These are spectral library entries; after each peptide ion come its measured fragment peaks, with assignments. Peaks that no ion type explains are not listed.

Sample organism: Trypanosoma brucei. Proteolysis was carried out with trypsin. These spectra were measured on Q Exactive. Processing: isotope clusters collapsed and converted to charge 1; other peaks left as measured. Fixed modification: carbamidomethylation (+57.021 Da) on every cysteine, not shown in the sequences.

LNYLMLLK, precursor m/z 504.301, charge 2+
{129.103, 248} y1-H2O,{130.086, 378} y1-NH3,{136.076, 735} imm Y,{147.113, 514} y1,{200.140, 186} a2
{211.108, 585} b2-NH3,{217.137, 169} int(LM-CO),{228.134, 980} b2,{245.132, 488} int(LM),{260.197, 626} y2
{277.155, 416} int(YL),{278.114, 94} int(NY),{358.217, 304} int(LML),{373.282, 386} y3,{374.170, 200} b3-NH3
{391.196, 462} b3,{408.194, 292} int(YLM),{521.283, 190} int(YLML),{617.405, 629} y5,{635.323, 142} b5
{780.468, 999} y6,{877.482, 92} y7-NH3,{894.511, 603} y7
Estimated confidence: confident

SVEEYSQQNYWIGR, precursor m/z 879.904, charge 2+
{102.055, 98} imm E,{136.076, 570} imm Y,{159.113, 785} a2,{169.097, 142} b2-H2O,{175.119, 457} y1
{187.108, 576} b2,{232.141, 906} y2,{259.094, 270} int(EE),{345.227, 164} y3,{531.302, 667} y4
{808.409, 207} y6,{936.471, 174} y7,{1064.525, 168} y8,{1151.568, 999} y9,{1314.611, 409} y10
Estimated confidence: confident

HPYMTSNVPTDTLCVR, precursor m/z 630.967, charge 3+
{110.072, 62} imm H,{136.076, 64} imm Y,{171.113, 70} int(PT-CO),{175.119, 84} y1,{199.108, 56} int(PT)
{202.082, 46} int(SN),{215.139, 112} int(TL),{235.119, 123} b2,{314.134, 35} int(PTD),{380.172, 103} b3-H2O
{529.219, 40} b4,{547.303, 49} y4,{648.351, 201} y5,{699.291, 63} b6-H2O,{763.377, 195} y6
{813.332, 261} b7-H2O,{831.344, 269} b7,{864.423, 254} y7,{912.400, 68} b8-H2O,{930.417, 60} b8
{943.466, 142} y8-H2O,{961.478, 999} y8
Estimated confidence: confident

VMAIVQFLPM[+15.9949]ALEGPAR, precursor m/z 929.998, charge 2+
{203.120, 110} a2,{231.116, 505} b2,{302.154, 948} b3,{316.168, 87} int(MAI),{387.246, 105} a4
{400.229, 271} y4,{415.238, 259} b4,{479.245, 57} y9^2,{789.432, 124} b7,{893.487, 941} y9-CH4SO
{957.485, 999} y9,{1006.562, 135} y10-CH4SO,{1070.578, 71} y10,{1444.758, 67} y13
Estimated confidence: confident

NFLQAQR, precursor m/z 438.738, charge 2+
{101.072, 113} imm Q,{120.081, 495} imm F,{175.119, 298} y1,{234.124, 706} a2,{262.119, 140} b2
{374.215, 194} y3,{375.203, 93} b3,{485.250, 140} b4-H2O,{502.274, 640} y4,{615.357, 999} y5
Estimated confidence: confident